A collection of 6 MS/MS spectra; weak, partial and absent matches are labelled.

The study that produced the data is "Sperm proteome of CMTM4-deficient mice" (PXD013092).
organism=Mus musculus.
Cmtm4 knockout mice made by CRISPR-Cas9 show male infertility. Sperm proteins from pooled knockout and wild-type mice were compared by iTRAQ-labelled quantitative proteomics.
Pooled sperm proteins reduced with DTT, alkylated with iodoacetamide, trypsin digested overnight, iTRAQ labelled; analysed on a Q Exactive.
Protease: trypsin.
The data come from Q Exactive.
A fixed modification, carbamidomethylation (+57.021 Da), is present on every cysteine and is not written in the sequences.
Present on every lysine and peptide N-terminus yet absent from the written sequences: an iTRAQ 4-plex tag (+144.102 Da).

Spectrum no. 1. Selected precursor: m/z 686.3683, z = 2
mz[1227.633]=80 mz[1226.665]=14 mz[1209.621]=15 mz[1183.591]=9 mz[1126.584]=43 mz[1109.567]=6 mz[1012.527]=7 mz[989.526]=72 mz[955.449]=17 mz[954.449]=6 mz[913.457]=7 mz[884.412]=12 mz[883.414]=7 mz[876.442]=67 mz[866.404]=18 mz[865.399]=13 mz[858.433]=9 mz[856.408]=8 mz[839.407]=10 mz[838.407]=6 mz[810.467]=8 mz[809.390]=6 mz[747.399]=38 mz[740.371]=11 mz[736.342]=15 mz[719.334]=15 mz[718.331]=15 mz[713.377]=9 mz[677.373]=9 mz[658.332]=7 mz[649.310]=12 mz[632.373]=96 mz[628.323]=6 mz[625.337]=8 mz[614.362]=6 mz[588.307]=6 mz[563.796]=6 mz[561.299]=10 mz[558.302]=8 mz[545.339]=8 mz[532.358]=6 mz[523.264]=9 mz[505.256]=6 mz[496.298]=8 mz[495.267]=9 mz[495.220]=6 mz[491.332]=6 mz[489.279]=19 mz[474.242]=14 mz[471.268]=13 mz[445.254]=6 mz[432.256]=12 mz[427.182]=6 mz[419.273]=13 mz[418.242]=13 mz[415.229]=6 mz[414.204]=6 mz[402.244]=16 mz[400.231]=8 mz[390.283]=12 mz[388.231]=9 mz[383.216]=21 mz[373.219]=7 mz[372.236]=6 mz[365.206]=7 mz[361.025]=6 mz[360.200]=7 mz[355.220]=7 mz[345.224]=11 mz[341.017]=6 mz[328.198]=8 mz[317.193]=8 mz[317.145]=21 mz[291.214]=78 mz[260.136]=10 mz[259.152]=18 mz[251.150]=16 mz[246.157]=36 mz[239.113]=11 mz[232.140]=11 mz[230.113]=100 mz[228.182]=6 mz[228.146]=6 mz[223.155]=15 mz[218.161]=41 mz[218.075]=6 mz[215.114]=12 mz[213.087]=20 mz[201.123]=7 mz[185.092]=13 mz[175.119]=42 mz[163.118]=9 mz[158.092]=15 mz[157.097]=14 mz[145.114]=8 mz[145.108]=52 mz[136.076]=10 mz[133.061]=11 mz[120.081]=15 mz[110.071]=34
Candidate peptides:
#1 THLEDSLSLGR	0.99
Modified residues: only the fixed ones | Molecular formula: C55[13C]3H98N17[15N]O20 | Order not fixed by the main ion series: none
Annotated peaks: H immonium (110.071), whole tag (145.108), y1-NH3 (158.092), y1 (175.119), internal SL (201.123), y2-NH3 (215.114), a1 (218.161), internal HL-CO (223.155), y2 (232.140), b1 (246.157), internal HL (251.150), y3-NH3 (328.198), y3 (345.224), a2 (355.220), b2-H2O (365.206), b2 (383.216), b6(2+) (414.204), y4-NH3 (415.229), y4 (432.256), internal HLED (495.220), y9(2+) (495.267), b3 (496.298), b8-H2O(2+) (505.256), y5 (545.339), y10(2+) (563.796), y6-H2O (614.362), b4 (625.337), y6 (632.373), b5 (740.371), y7 (747.399), b6-H2O (809.390), y8-H2O (858.433), y8 (876.442), y9 (989.526), y10-NH3 (1109.567), y10 (1126.584)

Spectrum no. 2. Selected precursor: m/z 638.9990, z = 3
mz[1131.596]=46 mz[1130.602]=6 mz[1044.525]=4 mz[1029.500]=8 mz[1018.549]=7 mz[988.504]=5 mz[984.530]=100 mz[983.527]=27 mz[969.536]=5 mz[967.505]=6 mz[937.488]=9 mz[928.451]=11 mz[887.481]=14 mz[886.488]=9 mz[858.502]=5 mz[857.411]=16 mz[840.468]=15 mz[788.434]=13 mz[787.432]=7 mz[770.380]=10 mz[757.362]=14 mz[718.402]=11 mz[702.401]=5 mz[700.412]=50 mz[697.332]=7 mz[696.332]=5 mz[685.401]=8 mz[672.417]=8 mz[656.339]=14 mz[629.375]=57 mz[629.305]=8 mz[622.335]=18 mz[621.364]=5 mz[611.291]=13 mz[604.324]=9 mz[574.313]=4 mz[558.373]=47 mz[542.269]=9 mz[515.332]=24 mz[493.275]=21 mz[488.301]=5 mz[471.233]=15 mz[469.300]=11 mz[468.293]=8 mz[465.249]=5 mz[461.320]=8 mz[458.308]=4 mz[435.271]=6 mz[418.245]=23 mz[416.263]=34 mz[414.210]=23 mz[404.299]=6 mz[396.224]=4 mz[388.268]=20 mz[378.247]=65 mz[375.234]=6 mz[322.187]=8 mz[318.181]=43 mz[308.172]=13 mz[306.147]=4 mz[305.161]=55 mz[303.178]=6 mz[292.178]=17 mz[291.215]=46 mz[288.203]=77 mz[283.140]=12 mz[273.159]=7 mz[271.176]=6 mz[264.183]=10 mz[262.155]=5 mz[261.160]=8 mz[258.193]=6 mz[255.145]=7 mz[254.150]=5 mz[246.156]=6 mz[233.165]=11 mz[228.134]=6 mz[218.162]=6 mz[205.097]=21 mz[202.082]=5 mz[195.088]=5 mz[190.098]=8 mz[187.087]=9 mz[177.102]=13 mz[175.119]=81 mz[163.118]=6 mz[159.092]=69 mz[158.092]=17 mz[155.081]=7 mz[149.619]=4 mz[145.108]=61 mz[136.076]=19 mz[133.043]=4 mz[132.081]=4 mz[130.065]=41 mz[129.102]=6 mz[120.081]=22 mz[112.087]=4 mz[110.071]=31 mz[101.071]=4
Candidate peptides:
#1 TGIVNAWTASNYDSK	0.99
Modified residues: only the fixed ones | Molecular formula: C79[13C]6H131N21[15N]2O27 | Order not fixed by the main ion series: none
Annotated peaks: Y immonium (136.076), whole tag (145.108), W immonium (159.092), a1 (218.162), b1 (246.156), y1 (291.215), b2 (303.178), y2 (378.247), a3 (388.268), b3 (416.263), internal VNAW (471.233), y3 (493.275), b4 (515.332), b5 (629.375), y4 (656.339), a6 (672.417), b6 (700.412), y5 (770.380), y6 (857.411), a7 (858.502), b7 (886.488), y7 (928.451), b8-H2O (969.536), y8 (1029.500)

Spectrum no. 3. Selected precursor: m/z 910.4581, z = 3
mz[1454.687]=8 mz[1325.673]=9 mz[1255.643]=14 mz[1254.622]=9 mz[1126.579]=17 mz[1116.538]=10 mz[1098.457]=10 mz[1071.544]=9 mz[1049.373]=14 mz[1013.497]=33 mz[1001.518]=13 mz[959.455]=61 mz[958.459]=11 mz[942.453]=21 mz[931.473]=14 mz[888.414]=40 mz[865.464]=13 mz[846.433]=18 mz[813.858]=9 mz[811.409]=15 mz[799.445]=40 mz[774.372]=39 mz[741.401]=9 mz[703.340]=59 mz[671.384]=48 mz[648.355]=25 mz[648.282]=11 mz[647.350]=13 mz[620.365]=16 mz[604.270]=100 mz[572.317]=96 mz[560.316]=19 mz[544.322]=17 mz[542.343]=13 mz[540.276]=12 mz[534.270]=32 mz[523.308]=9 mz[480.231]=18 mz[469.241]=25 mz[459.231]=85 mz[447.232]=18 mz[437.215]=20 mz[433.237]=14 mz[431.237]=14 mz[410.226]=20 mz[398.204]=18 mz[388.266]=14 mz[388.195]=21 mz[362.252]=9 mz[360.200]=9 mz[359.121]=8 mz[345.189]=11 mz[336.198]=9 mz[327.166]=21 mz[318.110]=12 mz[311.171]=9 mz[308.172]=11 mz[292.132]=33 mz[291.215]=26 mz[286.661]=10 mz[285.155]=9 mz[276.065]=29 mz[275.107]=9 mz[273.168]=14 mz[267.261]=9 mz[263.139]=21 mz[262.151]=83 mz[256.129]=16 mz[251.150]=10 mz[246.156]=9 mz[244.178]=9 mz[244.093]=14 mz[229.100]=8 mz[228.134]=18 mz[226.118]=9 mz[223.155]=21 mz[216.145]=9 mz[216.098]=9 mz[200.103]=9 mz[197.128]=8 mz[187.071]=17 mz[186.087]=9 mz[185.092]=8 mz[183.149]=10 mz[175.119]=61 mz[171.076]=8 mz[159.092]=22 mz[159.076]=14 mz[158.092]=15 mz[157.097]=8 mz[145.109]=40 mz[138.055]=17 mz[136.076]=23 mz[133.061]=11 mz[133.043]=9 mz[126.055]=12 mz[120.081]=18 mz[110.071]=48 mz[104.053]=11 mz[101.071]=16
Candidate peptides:
#1 ENALVQMADASQAQLAMNHLSGQR via the M+2 peak	0.98
Modified residues: only the fixed ones | Molecular formula: C109[13C]3H187N36[15N]O38S2 | Order not fixed by the main ion series: E1-N2, M7-A8, A10-Q12, N18-H19, G22-Q23
Annotated peaks: Q immonium (101.071), M immonium (104.053), H immonium (110.071), whole tag (145.109), y1-NH3 (158.092), y1 (175.119), a1 (246.156), internal MAD (318.110), y3 (360.200), b2 (388.195), a3 (431.237), y4 (447.232), b3 (459.231), a4 (544.322), y5 (560.316), b4 (572.317), b5 (671.384), b6 (799.445), y7 (811.409), y8 (942.453), b8 (1001.518), y9 (1013.497), b9 (1116.538), y10 (1126.579), y11 (1254.622), y12 (1325.673)

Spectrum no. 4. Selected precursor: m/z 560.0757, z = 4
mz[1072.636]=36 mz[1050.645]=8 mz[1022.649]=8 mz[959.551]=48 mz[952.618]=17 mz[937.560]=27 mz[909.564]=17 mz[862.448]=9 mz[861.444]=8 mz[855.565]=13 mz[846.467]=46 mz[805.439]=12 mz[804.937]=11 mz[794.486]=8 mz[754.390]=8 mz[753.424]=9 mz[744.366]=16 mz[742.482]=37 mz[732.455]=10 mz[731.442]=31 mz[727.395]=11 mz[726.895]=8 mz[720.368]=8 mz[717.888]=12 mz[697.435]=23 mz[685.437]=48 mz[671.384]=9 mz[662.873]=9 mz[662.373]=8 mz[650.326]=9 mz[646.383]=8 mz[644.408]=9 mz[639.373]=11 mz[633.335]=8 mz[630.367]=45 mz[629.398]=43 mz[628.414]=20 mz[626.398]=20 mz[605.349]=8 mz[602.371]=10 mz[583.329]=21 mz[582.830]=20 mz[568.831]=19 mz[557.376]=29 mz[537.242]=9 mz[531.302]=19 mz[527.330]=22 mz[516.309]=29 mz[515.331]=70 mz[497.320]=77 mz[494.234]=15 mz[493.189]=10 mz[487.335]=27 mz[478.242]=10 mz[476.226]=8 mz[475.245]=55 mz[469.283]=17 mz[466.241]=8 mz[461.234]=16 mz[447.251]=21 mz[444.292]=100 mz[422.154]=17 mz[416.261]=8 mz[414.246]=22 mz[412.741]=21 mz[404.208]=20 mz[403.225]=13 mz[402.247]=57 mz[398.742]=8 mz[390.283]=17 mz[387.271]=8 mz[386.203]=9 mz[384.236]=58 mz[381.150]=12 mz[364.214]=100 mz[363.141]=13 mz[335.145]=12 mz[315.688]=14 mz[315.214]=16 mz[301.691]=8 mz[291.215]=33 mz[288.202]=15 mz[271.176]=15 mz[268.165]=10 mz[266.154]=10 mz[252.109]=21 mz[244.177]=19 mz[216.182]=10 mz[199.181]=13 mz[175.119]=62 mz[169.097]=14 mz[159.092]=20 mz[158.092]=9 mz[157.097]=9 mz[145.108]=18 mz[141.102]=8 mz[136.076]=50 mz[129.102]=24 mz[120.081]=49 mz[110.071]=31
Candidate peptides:
#1 VASLIGVEGGHLIDSSLGVLR via the M+1 peak	0.99
Modified residues: only the fixed ones | Molecular formula: C96[13C]3H170N27[15N]O30 | Order not fixed by the main ion series: none
Annotated peaks: H immonium (110.071), internal GV-CO (129.102), whole tag (145.108), internal GV (157.097), y1-NH3 (158.092), y1 (175.119), a1 (216.182), b1 (244.177), internal GGH (252.109), y2-NH3 (271.176), y2 (288.202), b2 (315.214), internal EGGH (381.150), b3-H2O (384.236), y3 (387.271), b3 (402.247), y4 (444.292), a4 (487.335), b4-H2O (497.320), b4 (515.331), y5 (557.376), b11(2+) (582.830), b11(2+) 13C (583.329), y11(2+) (605.349), y6-H2O (626.398), b5 (628.414), b12-H2O(2+) (630.367), b12(2+) (639.373), y6 (644.408), y13(2+) (662.373), y13(2+) 13C (662.873), b6 (685.437), y14-H2O(2+) (717.888), y14(2+) (726.895), y14(2+) 13C (727.395), y7 (731.442), b14(2+) (753.424), y16(2+) (804.937), y16(2+) 13C (805.439), y8 (846.467), y9 (959.551), y10 (1072.636)

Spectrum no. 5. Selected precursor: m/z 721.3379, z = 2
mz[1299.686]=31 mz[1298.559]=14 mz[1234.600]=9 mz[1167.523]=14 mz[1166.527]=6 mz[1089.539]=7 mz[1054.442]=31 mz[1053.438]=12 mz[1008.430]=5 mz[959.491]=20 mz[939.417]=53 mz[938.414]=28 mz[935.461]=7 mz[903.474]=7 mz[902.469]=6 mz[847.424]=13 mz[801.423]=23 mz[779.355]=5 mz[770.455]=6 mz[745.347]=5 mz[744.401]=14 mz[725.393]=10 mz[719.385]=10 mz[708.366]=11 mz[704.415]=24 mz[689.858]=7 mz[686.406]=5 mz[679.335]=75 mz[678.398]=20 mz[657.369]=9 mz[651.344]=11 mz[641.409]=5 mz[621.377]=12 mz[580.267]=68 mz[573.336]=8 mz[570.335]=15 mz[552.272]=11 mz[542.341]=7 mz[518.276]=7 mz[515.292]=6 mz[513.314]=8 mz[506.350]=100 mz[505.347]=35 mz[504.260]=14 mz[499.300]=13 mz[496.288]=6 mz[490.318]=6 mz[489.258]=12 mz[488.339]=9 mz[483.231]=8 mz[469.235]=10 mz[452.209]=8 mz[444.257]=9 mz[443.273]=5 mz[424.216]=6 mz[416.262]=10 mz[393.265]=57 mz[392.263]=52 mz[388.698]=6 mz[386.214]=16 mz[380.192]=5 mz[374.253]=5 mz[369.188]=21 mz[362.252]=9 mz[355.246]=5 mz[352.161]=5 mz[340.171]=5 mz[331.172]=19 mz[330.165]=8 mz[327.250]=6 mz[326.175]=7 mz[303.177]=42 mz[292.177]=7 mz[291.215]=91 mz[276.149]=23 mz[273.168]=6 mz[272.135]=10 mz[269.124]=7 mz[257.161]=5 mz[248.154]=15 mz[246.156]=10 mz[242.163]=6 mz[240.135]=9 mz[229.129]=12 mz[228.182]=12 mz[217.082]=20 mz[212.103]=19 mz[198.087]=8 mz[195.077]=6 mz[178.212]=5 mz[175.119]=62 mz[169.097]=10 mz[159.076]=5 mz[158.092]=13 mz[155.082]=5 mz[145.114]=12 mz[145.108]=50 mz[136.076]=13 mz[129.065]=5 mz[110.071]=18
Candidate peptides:
#1 MLN(deam)SMGYNPNR	0.99
Modified residues: deamidation on N3 | Molecular formula: C57[13C]3H96N17[15N]O19S2 | Order not fixed by the main ion series: S4-G6, Y7-N8, P9-N10
Annotated peaks: Y immonium (136.076), whole tag (145.108), y1-NH3 (158.092), y1 (175.119), a1 (248.154), y2-NH3 (272.135), b1 (276.149), y6-NH3(2+) (352.161), y3-NH3 (369.188), y3 (386.214), y4-NH3 (483.231), b3 (504.260), b6 (779.355), y8 (938.414), y9 (1053.438), y10 (1166.527)

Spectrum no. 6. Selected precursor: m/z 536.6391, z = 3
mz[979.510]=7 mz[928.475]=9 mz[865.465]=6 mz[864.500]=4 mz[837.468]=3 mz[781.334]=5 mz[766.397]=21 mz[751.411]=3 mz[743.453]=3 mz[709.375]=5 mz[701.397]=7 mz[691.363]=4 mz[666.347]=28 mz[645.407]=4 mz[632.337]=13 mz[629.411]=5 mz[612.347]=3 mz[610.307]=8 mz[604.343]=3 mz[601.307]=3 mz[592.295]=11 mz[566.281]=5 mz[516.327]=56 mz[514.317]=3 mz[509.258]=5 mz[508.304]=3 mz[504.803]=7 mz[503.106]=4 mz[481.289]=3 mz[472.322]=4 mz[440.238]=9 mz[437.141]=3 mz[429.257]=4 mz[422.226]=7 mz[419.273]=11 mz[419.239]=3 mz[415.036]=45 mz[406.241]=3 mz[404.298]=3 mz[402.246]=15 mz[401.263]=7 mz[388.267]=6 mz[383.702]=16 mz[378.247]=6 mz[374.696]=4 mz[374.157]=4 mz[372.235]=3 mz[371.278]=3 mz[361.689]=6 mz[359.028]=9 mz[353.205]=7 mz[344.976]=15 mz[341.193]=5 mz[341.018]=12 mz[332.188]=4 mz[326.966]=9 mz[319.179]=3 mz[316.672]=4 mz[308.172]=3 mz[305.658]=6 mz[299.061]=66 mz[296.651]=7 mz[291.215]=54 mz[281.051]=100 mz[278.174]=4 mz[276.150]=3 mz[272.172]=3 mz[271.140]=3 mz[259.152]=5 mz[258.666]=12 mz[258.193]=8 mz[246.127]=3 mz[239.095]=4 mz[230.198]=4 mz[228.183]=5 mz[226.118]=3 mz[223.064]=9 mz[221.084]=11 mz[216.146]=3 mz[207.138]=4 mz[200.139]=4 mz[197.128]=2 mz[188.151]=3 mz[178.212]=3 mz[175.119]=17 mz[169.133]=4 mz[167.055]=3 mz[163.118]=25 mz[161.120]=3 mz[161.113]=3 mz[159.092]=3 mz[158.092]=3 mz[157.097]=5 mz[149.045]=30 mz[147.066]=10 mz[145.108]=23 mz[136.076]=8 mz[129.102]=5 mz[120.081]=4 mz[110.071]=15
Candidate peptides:
#1 AHSST(-h2o)VGVNLPQK	0.50
#2 AHSS(-h2o)TVGVNLPQK	0.40
#3 anything else	0.10
Annotated peaks, taking the likeliest candidate: H immonium (110.071), whole tag (145.108), a1 (188.151), b1 (216.146), y3(2+) (258.666), internal GVN (271.140), y1 (291.215), b5-H2O(2+) (296.651), b5(2+) (305.658), b2 (353.205), b7-H2O(2+) (374.696), b7(2+) (383.702), y2-H2O (401.263), y2-NH3 (402.246), y2 (419.273), b3-H2O (422.226), b3 (440.238), b4-H2O (509.258), y3 (516.327), b5-H2O (592.295), b5 (610.307), y4 (629.411), b6-H2O (691.363), b6 (709.375), y5 (743.453), b7 (766.397), a8 (837.468), b8 (865.465), b9 (979.510)